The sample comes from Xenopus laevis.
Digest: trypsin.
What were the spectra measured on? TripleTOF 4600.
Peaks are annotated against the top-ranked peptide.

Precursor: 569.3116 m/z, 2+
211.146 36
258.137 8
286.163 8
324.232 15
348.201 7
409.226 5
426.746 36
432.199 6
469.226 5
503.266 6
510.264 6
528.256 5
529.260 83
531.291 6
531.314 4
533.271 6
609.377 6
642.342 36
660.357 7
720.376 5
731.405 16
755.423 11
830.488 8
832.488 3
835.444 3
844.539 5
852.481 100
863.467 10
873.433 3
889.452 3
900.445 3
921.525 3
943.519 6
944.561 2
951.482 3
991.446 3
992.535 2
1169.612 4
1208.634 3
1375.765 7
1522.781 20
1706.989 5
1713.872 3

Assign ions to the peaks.
432.20 [y3 +PC[Carbamidomethyl]R] | 529.26 [y4 +P] | 642.34 [y5 +L] | 755.42 [y6 +L] | 852.48 [y7 +P] | 426.75 [y7++] | 835.44 [y7-NH3] | 211.15 [int PL] | 324.23 [int PLL]

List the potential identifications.
DAVPLLPPC[Carbamidomethyl]R (almost certain, 99%)

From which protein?
Cytochrome b-c1 complex subunit 1, mitochondrial (XELAEV_18024007mg, A0A974D564), residues 304 to 313; number of other genes with the same peptide: 1.